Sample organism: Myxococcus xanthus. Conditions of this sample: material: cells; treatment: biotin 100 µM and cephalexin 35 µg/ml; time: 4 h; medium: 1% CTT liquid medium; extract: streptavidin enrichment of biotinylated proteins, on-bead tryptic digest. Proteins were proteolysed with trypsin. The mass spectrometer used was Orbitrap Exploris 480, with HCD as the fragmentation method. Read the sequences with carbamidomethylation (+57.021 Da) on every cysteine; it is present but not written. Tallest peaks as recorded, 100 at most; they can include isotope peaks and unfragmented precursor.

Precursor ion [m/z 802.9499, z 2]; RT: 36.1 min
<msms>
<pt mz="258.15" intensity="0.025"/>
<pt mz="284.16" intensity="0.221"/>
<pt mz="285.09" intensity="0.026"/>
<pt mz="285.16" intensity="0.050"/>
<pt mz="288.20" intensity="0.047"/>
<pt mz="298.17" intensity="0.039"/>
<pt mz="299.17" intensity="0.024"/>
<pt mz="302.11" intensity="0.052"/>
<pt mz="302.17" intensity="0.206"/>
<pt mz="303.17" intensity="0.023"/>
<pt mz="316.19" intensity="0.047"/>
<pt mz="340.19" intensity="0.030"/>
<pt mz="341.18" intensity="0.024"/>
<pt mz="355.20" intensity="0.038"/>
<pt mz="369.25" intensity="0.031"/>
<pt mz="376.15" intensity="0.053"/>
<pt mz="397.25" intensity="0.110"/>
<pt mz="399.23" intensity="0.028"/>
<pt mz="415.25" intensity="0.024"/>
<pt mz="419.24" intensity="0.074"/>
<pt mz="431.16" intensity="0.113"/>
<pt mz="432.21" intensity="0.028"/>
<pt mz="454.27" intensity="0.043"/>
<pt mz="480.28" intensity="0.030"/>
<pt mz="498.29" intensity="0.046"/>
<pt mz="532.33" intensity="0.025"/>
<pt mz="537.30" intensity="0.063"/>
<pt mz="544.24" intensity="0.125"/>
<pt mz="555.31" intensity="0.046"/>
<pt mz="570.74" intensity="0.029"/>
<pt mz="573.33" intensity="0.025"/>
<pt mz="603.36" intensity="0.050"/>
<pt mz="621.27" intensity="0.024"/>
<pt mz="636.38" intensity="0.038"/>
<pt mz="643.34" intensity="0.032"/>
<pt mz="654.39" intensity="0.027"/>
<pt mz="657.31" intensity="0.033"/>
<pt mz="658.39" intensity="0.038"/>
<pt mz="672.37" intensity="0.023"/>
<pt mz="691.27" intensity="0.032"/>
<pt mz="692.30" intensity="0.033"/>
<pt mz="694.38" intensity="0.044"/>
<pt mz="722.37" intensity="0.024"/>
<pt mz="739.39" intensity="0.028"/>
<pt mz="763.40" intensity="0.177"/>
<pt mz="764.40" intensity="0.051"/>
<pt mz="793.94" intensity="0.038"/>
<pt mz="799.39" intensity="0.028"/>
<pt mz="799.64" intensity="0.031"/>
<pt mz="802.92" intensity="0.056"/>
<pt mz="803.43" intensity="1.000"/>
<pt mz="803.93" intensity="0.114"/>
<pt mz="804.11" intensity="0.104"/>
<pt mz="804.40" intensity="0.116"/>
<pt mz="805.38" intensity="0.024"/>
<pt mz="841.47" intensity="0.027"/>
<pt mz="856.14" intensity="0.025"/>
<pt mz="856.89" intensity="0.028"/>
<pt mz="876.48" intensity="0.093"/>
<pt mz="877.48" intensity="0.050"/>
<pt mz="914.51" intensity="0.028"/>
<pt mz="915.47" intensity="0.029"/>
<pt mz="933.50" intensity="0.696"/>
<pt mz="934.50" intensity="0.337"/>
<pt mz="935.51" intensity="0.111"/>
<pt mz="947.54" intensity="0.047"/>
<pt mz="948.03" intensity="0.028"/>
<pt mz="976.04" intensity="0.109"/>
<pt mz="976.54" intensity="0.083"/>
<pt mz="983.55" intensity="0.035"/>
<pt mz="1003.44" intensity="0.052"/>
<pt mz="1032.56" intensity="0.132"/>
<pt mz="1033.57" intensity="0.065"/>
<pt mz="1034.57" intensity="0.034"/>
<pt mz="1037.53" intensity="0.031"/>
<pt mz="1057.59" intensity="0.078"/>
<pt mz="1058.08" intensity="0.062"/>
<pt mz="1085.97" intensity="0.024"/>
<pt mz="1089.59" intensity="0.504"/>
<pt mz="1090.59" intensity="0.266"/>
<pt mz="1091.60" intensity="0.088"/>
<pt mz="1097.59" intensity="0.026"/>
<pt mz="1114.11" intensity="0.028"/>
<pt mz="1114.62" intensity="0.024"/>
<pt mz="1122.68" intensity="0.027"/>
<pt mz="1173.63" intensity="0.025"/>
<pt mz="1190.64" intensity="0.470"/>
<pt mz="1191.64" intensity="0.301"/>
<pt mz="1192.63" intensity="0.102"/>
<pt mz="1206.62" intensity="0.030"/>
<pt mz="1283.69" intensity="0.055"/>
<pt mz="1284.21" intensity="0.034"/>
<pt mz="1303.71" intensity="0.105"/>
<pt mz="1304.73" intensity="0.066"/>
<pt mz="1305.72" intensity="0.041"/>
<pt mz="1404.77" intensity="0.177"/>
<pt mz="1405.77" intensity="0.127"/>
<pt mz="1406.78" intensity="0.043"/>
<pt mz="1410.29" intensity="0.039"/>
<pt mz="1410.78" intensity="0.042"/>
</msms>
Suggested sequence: TVTLTGVGLCALMLR - 99%
Theoretical neutral mass: 1603.8790 Da
Share of listed intensity explained: 58%
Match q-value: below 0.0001
From protein: Endonuclease MutS2 (mutS2, A0AAE6G1J7)
Location: 345-359
Taxon: Myxococcus xanthus
Peak labels: 258.15 = int. TGV | 284.16 = b_3-H2O | 285.16 = b_3-H2O+i | 288.20 = y_2 | 298.17 = int. TLT-H2O | 302.17 = b_3 | 303.17 = b_3+i | 316.19 = int. TLT | 397.25 = b_4-H2O | 415.25 = b_4 | 419.24 = y_3 | 498.29 = b_5-H2O | 532.33 = y_4 | 555.31 = b_6-H2O | 573.33 = b_6 | 603.36 = y_5 | 654.39 = b_7-H2O | 694.38 = y_13-NH3(2+) | 763.40 = y_6 | 764.40 = y_6+i | 793.94 = precursor-H2O(2+) | 876.48 = y_7 | 877.48 = y_7+i | 933.50 = y_8 | 934.50 = y_8+i | 935.51 = y_8+2i | 1032.56 = y_9 | 1033.57 = y_9+i | 1089.59 = y_10 | 1090.59 = y_10+i | 1091.60 = y_10+2i | 1190.64 = y_11 | 1191.64 = y_11+i | 1192.63 = y_11+2i | 1303.71 = y_12 | 1404.77 = y_13 | 1405.77 = y_13+i | 1406.78 = y_13+2i